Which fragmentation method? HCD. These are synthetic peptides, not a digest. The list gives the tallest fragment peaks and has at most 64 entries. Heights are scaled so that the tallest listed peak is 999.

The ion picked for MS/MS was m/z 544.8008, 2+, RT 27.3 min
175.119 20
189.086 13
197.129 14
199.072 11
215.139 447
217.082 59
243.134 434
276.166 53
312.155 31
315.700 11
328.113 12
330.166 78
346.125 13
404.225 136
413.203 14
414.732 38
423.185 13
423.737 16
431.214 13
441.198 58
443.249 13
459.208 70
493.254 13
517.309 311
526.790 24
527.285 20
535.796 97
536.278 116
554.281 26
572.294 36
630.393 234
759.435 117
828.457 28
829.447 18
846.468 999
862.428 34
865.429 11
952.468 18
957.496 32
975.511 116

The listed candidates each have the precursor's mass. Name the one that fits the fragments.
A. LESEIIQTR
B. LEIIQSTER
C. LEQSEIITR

Answer: A, LESEIIQTR.

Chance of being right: 99%
Annotated peaks: y1+ +R at 175.12, y2+ +T at 276.17, y3+ +Q at 404.23, y4+ +I at 517.31, y5+ +I at 630.39, y5++ at 315.70, y6+ +E at 759.44, y7+ +S at 846.47, y7++ at 423.74, y8+ +E at 975.51, b2+ +LE at 243.13, b3+ +S at 330.17, b4+ +E at 459.21, b5+ +I at 572.29, y7-H2O+ at 828.46, y7-NH3+ at 829.45, y7-H2O++ at 414.73, y8-H2O+ at 957.50, b3-H2O+ at 312.16, b4-H2O+ at 441.20, b5-H2O+ at 554.28, a2+ at 215.14, a4+ at 431.21, precursor-H2O++ at 535.80, internal-ES-CO at 189.09, internal-ES-H2O at 199.07, internal-ES at 217.08, internal-ESE-H2O at 328.11, internal-ESE at 346.13, internal-SEII at 443.25